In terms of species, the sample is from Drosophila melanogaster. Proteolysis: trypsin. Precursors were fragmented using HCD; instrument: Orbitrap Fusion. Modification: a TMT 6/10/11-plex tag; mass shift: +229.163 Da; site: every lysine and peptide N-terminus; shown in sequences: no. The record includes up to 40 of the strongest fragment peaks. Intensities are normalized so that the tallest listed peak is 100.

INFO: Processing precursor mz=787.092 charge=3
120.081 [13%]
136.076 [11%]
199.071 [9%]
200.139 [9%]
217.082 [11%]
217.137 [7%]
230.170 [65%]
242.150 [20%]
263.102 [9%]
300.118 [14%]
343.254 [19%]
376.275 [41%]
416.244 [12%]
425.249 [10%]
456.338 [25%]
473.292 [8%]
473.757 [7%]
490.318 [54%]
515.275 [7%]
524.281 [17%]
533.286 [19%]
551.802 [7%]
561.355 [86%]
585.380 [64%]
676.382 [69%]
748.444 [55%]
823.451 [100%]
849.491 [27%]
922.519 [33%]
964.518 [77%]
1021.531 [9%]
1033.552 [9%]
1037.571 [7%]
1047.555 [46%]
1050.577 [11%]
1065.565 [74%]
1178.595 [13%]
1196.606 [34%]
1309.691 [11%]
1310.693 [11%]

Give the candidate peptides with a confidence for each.
1) LIEYTDTMLQVFDANK [near certain]

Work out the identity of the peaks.
376.275 y1+ | 490.318 y2+ | 561.355 y3+ | 676.382 y4+ | 823.451 y5+ | 922.519 y6+ | 1050.577 y7+ | 343.254 b1+ | 456.338 b2+ | 585.380 b3+ | 748.444 b4+ | 849.491 b5+ | 964.518 b6+ | 1065.565 b7+ | 1196.606 b8+ | 1309.691 b9+ | 473.292 y2-NH3+ | 1033.552 y7-NH3+ | 1047.555 b7-H2O+ | 1178.595 b8-H2O+ | 1037.571 a7+ | 199.071 internal-TD-H2O | 217.082 internal-TD | 242.150 internal-LQ | 263.102 internal-FD | 120.081 Imm-F | 136.076 Imm-Y | 230.170 intact tag | 1310.693 b9+ M+1

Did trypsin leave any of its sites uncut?
No missed sites.